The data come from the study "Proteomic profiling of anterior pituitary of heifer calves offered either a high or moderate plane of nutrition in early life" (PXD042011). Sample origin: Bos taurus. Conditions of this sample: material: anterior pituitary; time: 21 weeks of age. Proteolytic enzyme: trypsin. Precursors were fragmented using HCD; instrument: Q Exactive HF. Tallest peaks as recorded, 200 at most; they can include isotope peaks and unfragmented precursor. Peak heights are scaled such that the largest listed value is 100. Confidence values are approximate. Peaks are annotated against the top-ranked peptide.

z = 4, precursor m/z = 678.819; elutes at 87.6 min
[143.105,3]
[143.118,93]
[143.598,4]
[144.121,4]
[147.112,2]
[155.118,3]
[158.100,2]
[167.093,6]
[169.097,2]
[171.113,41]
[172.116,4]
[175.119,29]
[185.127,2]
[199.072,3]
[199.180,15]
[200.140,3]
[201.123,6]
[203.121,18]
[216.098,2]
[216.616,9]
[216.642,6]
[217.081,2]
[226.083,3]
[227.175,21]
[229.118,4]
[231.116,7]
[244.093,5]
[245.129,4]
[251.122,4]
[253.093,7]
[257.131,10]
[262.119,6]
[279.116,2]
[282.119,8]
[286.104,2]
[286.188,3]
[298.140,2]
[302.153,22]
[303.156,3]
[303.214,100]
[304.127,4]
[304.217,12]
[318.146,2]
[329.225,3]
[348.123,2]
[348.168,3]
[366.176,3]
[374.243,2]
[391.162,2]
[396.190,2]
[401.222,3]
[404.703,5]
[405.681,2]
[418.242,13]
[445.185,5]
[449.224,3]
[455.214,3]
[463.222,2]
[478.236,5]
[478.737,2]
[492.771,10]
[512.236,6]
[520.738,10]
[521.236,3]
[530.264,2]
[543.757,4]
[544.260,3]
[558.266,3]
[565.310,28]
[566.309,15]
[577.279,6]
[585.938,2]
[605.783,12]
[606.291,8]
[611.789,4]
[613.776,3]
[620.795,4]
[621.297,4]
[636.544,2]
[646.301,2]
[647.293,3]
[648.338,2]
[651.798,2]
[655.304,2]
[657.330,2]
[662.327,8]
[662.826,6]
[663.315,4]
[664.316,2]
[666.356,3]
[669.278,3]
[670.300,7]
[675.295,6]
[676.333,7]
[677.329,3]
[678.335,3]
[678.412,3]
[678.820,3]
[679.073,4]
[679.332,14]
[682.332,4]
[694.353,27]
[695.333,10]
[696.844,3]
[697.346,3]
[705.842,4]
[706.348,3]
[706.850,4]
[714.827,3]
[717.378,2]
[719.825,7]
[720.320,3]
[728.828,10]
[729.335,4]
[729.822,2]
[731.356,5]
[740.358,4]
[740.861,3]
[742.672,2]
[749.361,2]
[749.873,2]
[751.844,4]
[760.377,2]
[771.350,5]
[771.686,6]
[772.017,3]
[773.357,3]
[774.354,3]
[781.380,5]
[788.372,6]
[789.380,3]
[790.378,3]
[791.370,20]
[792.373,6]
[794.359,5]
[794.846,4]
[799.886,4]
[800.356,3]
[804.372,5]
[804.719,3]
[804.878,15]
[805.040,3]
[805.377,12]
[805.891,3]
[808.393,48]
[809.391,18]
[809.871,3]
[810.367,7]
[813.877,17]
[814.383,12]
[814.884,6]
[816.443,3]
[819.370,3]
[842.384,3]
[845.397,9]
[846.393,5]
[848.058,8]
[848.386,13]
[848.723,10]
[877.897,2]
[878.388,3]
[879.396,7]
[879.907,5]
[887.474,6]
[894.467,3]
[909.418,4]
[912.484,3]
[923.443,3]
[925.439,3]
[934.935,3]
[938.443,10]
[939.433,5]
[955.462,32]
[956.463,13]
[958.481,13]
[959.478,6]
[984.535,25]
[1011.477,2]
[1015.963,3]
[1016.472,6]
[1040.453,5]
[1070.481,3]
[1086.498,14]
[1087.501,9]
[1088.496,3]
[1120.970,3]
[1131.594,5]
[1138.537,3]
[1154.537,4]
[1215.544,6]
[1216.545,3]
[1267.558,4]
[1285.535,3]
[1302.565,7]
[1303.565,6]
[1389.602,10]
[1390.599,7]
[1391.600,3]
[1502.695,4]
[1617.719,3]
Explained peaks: y1 +R = 175.119 | y2 +K = 303.214 | y3 +D = 418.242 | y4 +F = 565.310 | y5 +E = 694.353 | y6 +N = 808.393 | y6++ = 404.703 | y7 +F = 955.462 | y7++ = 478.236 | y8 +M = 1086.498 | y8++ = 543.757 | y9 +E = 1215.544 | y10 +S = 1302.565 | y10++ = 651.798 | y11 +S = 1389.602 | y12 +L = 1502.695 | y12++ = 751.844 | y13 +D = 1617.719 | y14++ +H = 877.897 | y16++ +YI = 1015.963 | y18+++ +SH(+57.02) = 771.350 | y19+++ +V = 804.372 | y20+++ +M = 848.058 | b2 +AV = 171.113 | b3 +M = 302.153 | b4 +V = 401.222 | b6 +SH(+57.02) = 682.332 | b7 +Y = 845.397 | b8 +I = 958.481 | b10++ +HD = 605.783 | b11++ +L = 662.327 | b12++ +S = 705.842 | b13++ +S = 749.361 | b14++ +E = 813.877 | b15++ +M = 879.396 | y2-NH3 = 286.188 | y2-NH3++ = 143.598 | y5-H2O = 676.333 | y6-NH3 = 791.370 | y6-NH3++ = 396.190 | y7-NH3 = 938.443 | y10-NH3 = 1285.535 | y13-H2O++ = 800.356 | y15-H2O++ = 925.439 | b12-H2O++ = 696.844 | b13-H2O++ = 740.358 | b14-H2O++ = 804.878 | a2 = 143.118 | parent++++ = 678.820 | int(SE-H2O) = 199.072 | int(LS) = 201.123 | int(VM-CO) = 203.121 | int(NE-CO) = 216.098 | int(SE) = 217.081 | int(NE-H2O) = 226.083 | int(DL) = 229.118 | int(VM) = 231.116 | int(NE) = 244.093 | int(MF-CO) = 251.122 | int(HD) = 253.093 | int(FN) = 262.119 | int(MF) = 279.116 | int(SH(+57.02)) = 282.119 | int(MVS) = 318.146 | int(SEM) = 348.123 | int(IHD) = 366.176 | int(FNE) = 391.162 | int(SH(+57.02)Y) = 445.185 | int(SH(+57.02)YI) = 558.266 | a2 13C = 144.121 | b2 13C = 172.116 | b3 13C = 303.156 | y2 13C = 304.217 | y7++ 13C = 478.737 | y8++ 13C = 544.260 | y4 13C = 566.309 | b11++ 13C = 662.826 | parent++++ 13C = 679.073 | b12-H2O++ 13C = 697.346 | b12++ 13C = 706.348 | b12++ 13C2 = 706.850 | b13-H2O++ 13C = 740.861 | y18+++ 13C = 771.686 | y18+++ 13C2 = 772.017 | y6-NH3 13C = 792.373 | b14-H2O++ 13C = 805.377 | y6 13C = 809.391 | b14++ 13C = 814.383 | b14++ 13C2 = 814.884 | b7 13C = 846.393 | y20+++ 13C = 848.386 | y20+++ 13C2 = 848.723 | y7 13C = 956.463 | b8 13C = 959.478 | y16++ 13C = 1016.472 | y8 13C = 1087.501 | y8 13C2 = 1088.496 | y9 13C = 1216.545 | y10 13C = 1303.565 | y11 13C = 1390.599 | y11 13C2 = 1391.600
Top candidate: AVMVSH(+57.02)YIHDLSSEMFNEFDKR (favoured, 70%); alternatively none of these (outside chance, 30%)
Precursor neutral mass: 2711.247 Da